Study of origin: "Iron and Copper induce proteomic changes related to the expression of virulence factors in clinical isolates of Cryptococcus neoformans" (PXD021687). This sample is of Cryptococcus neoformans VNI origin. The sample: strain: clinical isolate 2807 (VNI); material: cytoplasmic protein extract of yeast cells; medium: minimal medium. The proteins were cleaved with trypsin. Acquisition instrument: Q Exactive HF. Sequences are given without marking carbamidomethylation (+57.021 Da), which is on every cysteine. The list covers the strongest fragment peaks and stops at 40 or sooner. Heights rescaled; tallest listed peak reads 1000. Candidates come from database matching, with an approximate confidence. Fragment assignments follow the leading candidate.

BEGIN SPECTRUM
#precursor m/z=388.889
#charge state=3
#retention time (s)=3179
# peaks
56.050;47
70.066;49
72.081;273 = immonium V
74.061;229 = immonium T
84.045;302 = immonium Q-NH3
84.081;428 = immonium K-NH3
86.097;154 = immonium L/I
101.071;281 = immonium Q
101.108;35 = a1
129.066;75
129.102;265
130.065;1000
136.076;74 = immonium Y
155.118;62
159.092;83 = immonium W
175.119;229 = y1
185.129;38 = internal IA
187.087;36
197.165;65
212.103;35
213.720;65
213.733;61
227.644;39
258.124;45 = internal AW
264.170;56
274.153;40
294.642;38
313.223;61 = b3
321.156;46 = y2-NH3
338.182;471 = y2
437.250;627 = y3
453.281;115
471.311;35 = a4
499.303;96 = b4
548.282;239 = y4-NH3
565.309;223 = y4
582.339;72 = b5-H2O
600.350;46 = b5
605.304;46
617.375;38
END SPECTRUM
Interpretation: KIAWTQVYR
Assignment confidence: 99%
PTMs: none
Chemical formula: C55H85N15O13
Calculated monoisotopic mass: 1163.6451 Da
Bond coverage: 6 of 8
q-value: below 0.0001
Source protein: Large subunit ribosomal protein L24e (CNAG_03283, J9VQI0)
Protein positions: 48-56
Precursor neutral mass: 1163.645 Da
Residues the ladder does not order: K1-A3